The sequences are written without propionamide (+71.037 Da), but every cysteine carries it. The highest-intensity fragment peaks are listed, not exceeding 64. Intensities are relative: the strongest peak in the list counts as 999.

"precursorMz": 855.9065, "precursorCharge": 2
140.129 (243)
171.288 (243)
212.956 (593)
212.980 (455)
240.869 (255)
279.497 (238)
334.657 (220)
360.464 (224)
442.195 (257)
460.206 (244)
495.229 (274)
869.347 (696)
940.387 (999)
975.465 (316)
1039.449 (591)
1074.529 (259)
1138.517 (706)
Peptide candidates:
1. IGDSSIVVAGGMENM(+15.99)SK | 75%
2. IGDSSIVVAGGM(+15.99)ENMSK | 10%
The fragments leave the site open.
Protein: Acetyl-CoA acetyltransferase 2 (ACAT2, Q17QI3) | Measured neutral mass: 1709.798 Da
Peak assignments for the first candidate: 442.195 b5-H2O | 460.206 b5 | 495.229 y4 | 869.347 y8 | 940.387 y9 | 1039.449 y10 | 1074.529 y11-CH4SO | 1138.517 y11

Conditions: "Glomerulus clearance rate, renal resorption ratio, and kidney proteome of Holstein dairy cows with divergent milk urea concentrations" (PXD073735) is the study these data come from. Derived from Bos taurus. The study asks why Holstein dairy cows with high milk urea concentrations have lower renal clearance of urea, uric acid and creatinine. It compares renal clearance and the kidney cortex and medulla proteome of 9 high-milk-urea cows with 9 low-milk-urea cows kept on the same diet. The sample: strain: German Holstein; material: kidney cortex and medulla; medium: total mixed ration, 15% crude protein. Peptides were generated by digestion with trypsin. Acquisition instrument: Q Exactive HF.